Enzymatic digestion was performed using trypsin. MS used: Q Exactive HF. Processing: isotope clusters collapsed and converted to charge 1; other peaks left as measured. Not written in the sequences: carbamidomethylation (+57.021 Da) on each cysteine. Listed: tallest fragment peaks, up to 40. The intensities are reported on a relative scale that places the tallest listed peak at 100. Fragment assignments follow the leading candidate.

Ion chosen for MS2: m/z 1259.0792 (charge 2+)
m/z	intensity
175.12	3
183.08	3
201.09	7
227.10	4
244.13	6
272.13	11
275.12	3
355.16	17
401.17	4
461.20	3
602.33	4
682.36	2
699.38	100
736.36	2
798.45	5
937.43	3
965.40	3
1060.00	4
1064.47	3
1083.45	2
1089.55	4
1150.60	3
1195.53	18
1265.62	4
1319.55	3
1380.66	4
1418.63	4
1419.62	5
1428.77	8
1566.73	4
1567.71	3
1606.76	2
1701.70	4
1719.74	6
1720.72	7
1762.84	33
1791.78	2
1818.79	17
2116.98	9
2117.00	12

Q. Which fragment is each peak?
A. 699.38 (y(6)), 1762.84 (y(16)), 1818.79 (b(17)), 355.16 (PEQ internal), 272.13 (b(3)), 2116.98 (y(19)), 201.09 (b(2)), 244.13 (a(3)), 798.45 (y(7)), 1701.70 (b(16)-H2O), 1265.62 (y(11)), 1380.66 (y(12)), 227.10 (EP internal), 602.33 (y(5)), 401.17 (b(4)), 1566.73 (y(14)), 1150.60 (y(10)), 183.08 (b(2)-H2O), 175.12 (y(1)), 682.36 (y(6)-NH3)

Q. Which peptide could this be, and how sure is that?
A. [Acetyl]-SAAEPEQPVADDDQSHVPPQTTR (firm, 99%)

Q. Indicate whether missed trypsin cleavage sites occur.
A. Count: 0.

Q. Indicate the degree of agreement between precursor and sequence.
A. Computed m/z 1259.0780, giving +0.9 ppm error.

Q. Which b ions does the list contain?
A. b2, b3, b4 and b17.

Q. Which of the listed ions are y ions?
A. y1, y5, y6, y7, y10, y11, y12, y14, y16 and y19.